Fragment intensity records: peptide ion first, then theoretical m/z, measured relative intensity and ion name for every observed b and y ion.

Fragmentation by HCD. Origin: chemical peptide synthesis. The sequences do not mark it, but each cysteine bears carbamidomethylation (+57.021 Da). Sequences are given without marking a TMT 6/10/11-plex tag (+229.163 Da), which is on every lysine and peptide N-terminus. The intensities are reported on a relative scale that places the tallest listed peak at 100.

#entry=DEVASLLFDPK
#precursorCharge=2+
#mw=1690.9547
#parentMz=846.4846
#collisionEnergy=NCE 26
MZ  abundance [%]  annotation
1219.641  32  b9
1119.661  2  y8
1104.614  2  b8
1048.624  1  y7
957.545  5  b7
848.508  3  y5
844.461  4  b6
735.424  3  y4
731.377  3  b5
644.345  4  b4
588.355  4  y3
573.308  5  b3
474.240  4  b2
473.328  100  y2
376.276  1  y1
345.197  3  b1
END

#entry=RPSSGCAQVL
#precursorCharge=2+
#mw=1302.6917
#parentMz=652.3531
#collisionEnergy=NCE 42
MZ  abundance [%]  annotation
1073.536  18  b8
945.477  24  b7
874.440  9  b6
714.410  4  b5
657.388  2  b4
586.806  5  b9++
537.272  100  b8++
473.242  35  b7++
437.724  50  b6++
386.271  17  b1
357.708  8  b5++
231.170  9  y2
132.102  11  y1
END

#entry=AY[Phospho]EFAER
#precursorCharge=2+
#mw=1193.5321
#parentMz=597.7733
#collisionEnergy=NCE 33
MZ  abundance [%]  annotation
1020.428  24  b6
894.339  3  y6
891.385  21  b5
820.348  20  b4
673.280  25  b3
651.310  2  y5
544.237  6  b2
522.267  18  y4
375.199  11  y3
304.162  18  y2
301.207  11  b1
175.119  100  y1
END